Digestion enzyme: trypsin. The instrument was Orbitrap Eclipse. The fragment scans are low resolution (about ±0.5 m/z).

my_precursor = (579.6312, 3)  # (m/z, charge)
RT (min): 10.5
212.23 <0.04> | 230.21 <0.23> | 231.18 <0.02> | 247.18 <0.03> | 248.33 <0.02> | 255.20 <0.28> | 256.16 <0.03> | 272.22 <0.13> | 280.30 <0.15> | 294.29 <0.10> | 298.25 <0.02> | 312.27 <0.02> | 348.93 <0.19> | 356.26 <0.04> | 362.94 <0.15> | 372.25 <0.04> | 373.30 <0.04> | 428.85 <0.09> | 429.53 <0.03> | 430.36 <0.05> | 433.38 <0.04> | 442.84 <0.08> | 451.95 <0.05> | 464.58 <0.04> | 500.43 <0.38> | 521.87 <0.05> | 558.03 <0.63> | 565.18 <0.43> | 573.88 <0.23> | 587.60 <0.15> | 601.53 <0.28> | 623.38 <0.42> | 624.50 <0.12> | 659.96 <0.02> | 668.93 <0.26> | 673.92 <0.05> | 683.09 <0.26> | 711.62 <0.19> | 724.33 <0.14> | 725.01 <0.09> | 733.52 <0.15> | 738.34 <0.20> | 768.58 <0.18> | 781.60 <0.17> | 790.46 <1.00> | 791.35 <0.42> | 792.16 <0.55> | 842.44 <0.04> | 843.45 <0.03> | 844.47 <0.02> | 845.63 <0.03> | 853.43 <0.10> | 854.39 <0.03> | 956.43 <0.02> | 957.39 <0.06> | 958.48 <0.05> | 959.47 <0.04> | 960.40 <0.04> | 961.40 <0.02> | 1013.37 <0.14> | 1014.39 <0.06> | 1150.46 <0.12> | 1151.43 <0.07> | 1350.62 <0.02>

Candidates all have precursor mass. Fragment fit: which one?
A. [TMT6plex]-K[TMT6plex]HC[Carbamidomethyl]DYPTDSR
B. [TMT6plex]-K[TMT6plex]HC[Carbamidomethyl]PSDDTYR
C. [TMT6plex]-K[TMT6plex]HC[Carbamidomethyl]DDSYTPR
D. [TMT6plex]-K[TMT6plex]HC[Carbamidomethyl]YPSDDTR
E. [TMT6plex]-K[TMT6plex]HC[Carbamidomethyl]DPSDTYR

C - [TMT6plex]-K[TMT6plex]HC[Carbamidomethyl]DDSYTPR.

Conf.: very strong
Assigned peaks: {"y_2": 272.22, "y_3": 373.30, "y_5": 623.38, "y_5++": 312.27, "y_6": 738.34, "y_7": 853.43, "y_8": 1013.37, "y_9": 1150.46, "b_1": 587.60, "b_1++": 294.29, "b_2++": 362.94, "b_3++": 442.84, "b_4++": 500.43, "b_5++": 558.03, "b_6++": 601.53, "b_7++": 683.09, "b_8++": 733.52, "y_2-NH3": 255.20, "y_3-NH3": 356.26, "b_7-H2O++": 673.92, "p-H2O+++": 573.88, "y_5 isotope": 624.50, "y_7 isotope": 854.39, "y_8 isotope": 1014.39, "y_9 isotope": 1151.43}